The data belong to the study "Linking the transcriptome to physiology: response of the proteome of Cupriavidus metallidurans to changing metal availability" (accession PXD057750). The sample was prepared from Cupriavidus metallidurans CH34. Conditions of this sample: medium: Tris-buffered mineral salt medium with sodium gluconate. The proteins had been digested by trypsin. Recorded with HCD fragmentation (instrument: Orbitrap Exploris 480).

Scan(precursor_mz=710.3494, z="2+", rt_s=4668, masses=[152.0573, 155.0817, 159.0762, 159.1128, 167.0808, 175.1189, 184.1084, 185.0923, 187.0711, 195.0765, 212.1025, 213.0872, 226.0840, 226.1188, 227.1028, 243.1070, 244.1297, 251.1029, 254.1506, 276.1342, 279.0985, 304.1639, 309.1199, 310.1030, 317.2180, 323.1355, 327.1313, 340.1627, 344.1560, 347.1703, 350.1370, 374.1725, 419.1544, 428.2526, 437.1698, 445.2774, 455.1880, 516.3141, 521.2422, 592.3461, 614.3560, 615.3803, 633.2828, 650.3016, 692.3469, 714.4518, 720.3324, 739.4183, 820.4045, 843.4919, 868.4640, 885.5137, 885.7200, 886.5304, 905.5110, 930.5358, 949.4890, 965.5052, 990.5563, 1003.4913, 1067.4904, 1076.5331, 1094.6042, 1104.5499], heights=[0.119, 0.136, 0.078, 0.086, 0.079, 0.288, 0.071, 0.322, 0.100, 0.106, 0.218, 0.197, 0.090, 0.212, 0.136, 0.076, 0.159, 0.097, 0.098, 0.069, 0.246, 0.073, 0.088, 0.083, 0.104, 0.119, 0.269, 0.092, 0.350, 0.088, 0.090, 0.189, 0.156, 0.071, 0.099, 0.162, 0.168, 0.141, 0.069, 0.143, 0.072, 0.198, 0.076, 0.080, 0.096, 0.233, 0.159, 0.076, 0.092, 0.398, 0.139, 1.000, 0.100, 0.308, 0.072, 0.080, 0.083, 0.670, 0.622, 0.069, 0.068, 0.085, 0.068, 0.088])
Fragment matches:
- y3 +AVK, 317.2180
- y4 +Q, 445.2774
- y5 +F, 592.3461
- y6 +F, 739.4183
- y7 +E, 868.4640
- y8 +P, 965.5052
- b2 +DP, 213.0872
- b3 +N, 327.1313
- b4 +Q, 455.1880
- y4-NH3, 428.2526
- y9-NH3, 1076.5331
- b2-H2O, 195.0765
- b3-H2O, 309.1199
- b3-NH3, 310.1030
- a2, 185.0923
- int(PNQ), 340.1627
- int(FQA), 347.1703
- int(PEF), 374.1725
- int(PEFF), 521.2422
- int(PEFFQA), 720.3324
Top hit: DPNQPEFFQAVK
Reliability: very strong
Calculated monoisotopic mass: 1418.6830 Da
Precursor mass error: +0.9 ppm
Intensity explained: 31%
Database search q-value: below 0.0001
Source protein: Glutamate dehydrogenase (gdhA, Q1LD03)
Residues: 32-43
Protein's organism: Cupriavidus metallidurans
Neutral mass: 1418.684 Da
Order not shown by the fragments: D1-P2, A10-K12
Apparently also in the isolation window: ADDKFEVVVLER, 2+, precursor 710.38. Ions: y1 175.1189, b2 187.0711, y2 304.1639, y4 516.3141, y5 615.3803, y6 714.4518, y7 843.4919, y8 990.5563